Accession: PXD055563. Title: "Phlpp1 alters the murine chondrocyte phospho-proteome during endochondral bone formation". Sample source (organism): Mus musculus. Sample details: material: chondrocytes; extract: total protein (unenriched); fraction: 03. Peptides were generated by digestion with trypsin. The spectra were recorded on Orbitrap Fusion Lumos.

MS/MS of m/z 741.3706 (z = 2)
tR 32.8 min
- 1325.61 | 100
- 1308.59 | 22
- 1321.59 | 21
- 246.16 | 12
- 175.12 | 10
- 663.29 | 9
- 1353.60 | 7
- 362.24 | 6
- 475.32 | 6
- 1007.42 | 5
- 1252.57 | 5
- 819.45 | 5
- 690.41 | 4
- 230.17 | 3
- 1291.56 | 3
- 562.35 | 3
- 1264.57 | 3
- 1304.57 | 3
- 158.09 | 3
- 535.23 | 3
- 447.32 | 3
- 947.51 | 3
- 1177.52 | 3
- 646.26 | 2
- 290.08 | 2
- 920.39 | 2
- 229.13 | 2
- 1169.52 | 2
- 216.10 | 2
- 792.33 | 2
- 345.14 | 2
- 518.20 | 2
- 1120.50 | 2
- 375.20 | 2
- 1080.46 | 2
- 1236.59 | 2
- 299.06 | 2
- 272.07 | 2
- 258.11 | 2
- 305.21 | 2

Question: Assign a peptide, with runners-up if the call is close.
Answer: (+304.21)-GISQEQC(+57.02)EAR
Confidence: 0.99
Competing matches: -

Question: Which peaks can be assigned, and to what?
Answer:
y1-NH3	158.09
y1	175.12
y2-NH3	229.13
y2	246.16
tag ion	305.21
internal SQE	345.14
b1	362.24
y3	375.20
a2	447.32
b2	475.32
y4-NH3	518.20
y4	535.23
b3	562.35
y5-NH3	646.26
y5	663.29
b4	690.41
y6	792.33
b5	819.45
y7	920.39
b6	947.51
y8	1007.42
y9	1120.50
b8	1236.59

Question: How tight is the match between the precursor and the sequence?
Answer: Theory gives m/z 741.3705; the error is then +0.1 ppm.